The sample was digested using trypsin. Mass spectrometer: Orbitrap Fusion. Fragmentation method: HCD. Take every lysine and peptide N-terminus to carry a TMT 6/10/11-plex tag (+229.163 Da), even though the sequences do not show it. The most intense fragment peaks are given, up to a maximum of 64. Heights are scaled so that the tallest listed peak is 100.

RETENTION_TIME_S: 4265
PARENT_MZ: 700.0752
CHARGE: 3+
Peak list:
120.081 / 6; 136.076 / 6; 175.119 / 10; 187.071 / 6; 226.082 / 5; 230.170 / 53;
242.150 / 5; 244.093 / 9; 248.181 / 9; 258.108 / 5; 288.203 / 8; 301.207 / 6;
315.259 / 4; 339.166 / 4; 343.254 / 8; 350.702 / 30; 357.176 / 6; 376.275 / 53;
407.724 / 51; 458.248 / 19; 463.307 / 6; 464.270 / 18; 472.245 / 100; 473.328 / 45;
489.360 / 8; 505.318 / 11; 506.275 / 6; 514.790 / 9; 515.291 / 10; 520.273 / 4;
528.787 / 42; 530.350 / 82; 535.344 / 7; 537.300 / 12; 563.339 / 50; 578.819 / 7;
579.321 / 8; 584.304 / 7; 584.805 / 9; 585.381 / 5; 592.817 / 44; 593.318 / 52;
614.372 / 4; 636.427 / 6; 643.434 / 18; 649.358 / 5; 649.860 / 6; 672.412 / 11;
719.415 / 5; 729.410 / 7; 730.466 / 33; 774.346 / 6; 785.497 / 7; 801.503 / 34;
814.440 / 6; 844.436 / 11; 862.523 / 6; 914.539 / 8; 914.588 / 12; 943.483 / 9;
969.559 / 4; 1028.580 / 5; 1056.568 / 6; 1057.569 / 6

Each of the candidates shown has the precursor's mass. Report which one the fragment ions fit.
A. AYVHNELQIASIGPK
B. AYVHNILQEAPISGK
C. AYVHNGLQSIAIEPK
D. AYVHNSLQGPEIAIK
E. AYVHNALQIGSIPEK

Final answer: A, AYVHNELQIASIGPK.

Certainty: secure, 99%
Ions assigned: 472.245 b6(2+), 530.350 y3, 376.275 y1, 230.170 cleaved tag, 593.318 b8(2+) isotope, 407.724 b5(2+), 563.339 b3, 473.328 y2, 592.817 b8(2+), 528.787 b7(2+), 801.503 y6, 730.466 y5, 350.702 b4(2+), 464.270 b2, 643.434 y4, 914.588 y7, 943.483 b6, 584.805 b8-NH3(2+) isotope, 244.093 NE internal, 535.344 a3, 584.304 b8-NH3(2+), 649.860 b9(2+) isotope, 1056.568 b7, 1057.569 b7 isotope, 301.207 b1, 136.076 immonium Y, 357.176 NEL internal, 814.440 b5, 649.358 b9(2+), 226.082 NE-H2O internal, 242.150 LQ internal, 339.166 NEL-H2O internal, 520.273 b7-NH3(2+)